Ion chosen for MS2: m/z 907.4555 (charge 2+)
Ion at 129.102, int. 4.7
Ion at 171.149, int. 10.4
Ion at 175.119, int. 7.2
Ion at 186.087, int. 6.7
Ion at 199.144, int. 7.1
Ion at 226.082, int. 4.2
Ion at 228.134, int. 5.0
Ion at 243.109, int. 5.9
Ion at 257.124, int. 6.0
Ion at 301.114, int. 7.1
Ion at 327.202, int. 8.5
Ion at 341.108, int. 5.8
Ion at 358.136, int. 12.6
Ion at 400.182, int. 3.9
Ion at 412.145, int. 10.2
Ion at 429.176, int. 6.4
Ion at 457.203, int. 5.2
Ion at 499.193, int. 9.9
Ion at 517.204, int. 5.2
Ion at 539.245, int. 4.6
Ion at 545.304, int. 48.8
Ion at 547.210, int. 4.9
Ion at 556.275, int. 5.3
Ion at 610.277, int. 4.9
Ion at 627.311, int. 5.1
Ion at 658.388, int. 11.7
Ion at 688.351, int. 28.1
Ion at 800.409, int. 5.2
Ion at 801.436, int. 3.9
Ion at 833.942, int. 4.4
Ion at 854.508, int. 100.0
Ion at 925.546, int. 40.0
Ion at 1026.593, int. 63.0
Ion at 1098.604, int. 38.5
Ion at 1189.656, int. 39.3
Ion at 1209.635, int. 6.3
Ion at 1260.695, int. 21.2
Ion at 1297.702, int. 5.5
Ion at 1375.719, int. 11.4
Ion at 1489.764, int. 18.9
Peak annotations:
y6	688.351
y7 +L	801.436
y10 +PSL	1098.604
y12 +AQ	1297.702
b5	517.204
y1-H2O	129.102
y11-NH3	1209.635
b5-H2O	499.193
Call: EMANAAQPSLLPEESVK
Assignment confidence: 90%
Modified residues: none | Precursor mass error: +2.0 ppm | Intensity explained: 17% | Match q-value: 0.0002

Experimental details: The sample was obtained from Mus musculus. Sample details: material: nuclear extract; extract: GFP-trap immunoprecipitate. The peptides come from proteins digested with trypsin. Acquisition details: instrument Q Exactive HF-X, fragmentation HCD.